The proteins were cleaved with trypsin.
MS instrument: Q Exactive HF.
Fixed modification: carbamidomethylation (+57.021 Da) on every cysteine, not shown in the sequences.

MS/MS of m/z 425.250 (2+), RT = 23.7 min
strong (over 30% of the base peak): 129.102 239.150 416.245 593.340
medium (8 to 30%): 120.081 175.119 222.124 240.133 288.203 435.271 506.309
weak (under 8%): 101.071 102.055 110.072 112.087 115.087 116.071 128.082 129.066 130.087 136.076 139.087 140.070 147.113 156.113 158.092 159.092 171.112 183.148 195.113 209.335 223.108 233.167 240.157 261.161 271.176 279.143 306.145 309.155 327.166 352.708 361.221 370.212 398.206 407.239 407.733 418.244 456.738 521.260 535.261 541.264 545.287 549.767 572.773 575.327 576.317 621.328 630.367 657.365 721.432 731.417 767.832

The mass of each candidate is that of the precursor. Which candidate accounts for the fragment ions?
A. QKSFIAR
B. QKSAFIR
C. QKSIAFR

B = QKSAFIR.

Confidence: very strong, 99%
Peaks accounted for: 101.071 -> a1+, 112.087 -> Imm-R-NH3, 120.081 -> Imm-F, 158.092 -> y1-NH3+, 175.119 -> y1+, 233.167 -> FI-CO internal, 239.150 -> b2-H2O+, 240.133 -> b2-NH3+, 261.161 -> FI internal, 271.176 -> y2-NH3+, 288.203 -> y2+, 306.145 -> SAF internal, 327.166 -> b3-NH3+, 352.708 -> y6-NH3++, 361.221 -> y6++, 398.206 -> b4-NH3+, 416.245 -> p-H2O++, 418.244 -> y3-NH3+, 435.271 -> y3+, 506.309 -> y4+, 575.327 -> y5-H2O+, 576.317 -> y5-NH3+, 593.340 -> y5+, 657.365 -> b6-H2O+, 721.432 -> y6+